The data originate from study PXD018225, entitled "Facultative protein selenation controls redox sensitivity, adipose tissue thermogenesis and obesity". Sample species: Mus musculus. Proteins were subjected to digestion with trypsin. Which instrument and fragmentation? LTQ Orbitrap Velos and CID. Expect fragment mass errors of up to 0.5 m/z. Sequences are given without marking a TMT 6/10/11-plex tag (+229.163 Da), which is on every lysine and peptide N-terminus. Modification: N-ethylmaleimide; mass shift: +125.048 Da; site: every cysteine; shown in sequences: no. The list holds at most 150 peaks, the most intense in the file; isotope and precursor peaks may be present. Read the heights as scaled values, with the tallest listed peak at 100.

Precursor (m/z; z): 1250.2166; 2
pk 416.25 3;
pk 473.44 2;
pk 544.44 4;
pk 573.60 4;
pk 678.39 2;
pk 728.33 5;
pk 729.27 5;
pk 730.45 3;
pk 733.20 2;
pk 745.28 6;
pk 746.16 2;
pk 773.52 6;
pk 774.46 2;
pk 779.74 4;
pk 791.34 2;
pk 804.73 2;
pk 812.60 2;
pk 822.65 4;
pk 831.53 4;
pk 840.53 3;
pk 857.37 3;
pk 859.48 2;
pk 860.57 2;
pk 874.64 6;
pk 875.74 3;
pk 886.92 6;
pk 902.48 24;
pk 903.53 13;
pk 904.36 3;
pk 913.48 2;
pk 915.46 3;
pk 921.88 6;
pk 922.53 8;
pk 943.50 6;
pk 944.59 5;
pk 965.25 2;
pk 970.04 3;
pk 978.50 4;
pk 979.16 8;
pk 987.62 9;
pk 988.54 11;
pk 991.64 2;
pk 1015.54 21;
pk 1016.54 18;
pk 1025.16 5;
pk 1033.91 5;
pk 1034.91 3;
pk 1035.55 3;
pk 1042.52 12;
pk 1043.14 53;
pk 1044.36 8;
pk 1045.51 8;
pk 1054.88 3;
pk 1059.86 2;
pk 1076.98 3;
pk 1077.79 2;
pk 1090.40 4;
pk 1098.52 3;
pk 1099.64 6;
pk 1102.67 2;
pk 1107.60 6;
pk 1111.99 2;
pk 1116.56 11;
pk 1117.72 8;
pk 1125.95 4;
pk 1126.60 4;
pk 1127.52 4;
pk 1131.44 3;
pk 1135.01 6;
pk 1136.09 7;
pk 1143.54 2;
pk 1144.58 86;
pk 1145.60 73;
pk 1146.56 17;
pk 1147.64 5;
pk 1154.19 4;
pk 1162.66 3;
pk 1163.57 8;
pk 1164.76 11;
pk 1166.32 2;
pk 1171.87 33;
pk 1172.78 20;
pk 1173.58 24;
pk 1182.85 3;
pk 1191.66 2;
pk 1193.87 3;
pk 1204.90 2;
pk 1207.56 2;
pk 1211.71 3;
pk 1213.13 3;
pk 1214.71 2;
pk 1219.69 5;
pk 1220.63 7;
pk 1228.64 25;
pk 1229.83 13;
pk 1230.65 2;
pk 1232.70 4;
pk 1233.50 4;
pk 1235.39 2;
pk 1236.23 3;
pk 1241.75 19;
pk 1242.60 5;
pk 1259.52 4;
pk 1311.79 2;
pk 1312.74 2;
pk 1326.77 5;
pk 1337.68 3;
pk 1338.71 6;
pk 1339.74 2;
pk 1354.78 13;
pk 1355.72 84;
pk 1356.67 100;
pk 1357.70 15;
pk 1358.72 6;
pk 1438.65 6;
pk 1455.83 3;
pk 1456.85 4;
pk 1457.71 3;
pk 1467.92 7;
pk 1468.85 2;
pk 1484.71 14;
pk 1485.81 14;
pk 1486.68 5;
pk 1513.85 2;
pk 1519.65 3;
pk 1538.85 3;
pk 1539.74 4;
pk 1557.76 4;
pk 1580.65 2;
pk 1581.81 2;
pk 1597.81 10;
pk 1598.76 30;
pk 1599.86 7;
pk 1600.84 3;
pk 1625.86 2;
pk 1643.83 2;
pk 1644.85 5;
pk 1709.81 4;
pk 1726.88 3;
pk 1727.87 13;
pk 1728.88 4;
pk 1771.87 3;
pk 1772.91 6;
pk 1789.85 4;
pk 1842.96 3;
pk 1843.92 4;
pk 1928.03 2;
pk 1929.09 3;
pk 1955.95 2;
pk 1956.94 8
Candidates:
1. GEKELEPITTSQALQIAGR [0.99]
Calculated mass: 2498.4110 Da
Precursor error: +3.1 ppm
Intensity explained: 37%
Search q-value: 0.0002
Observed mass: 2498.419 Da
Order taken from the database: G1-K3, P7-I8, L14-R19
Explained peaks: 943.50: y9+ | 1145.60: y11+ | 1355.72: y13+ | 1484.71: y14+ | 1597.81: y15+ | 1726.88: y16+ | 773.52: b3+ | 902.48: b4+ | 1015.54: b5+ | 1144.58: b6+ | 1354.78: b8+ | 1455.83: b9+ | 1643.83: b11+ | 1771.87: b12+ | 1842.96: b13+ | 1338.71: y13-NH3+ | 1126.60: b6-H2O+ | 1538.85: b10-H2O+ | 1539.74: b10-NH3+ | 1625.86: b11-H2O+ | 987.62: a5+ | 1116.56: a6+ | 1326.77: a8+ | 1042.52: y17++ or b15++ | 774.46: b3+ isotope | 903.53: b4+ isotope | 1146.56: y11+ isotope | 1339.74: y13-NH3+ isotope | 1456.85: b9+ isotope | 1485.81: y14+ isotope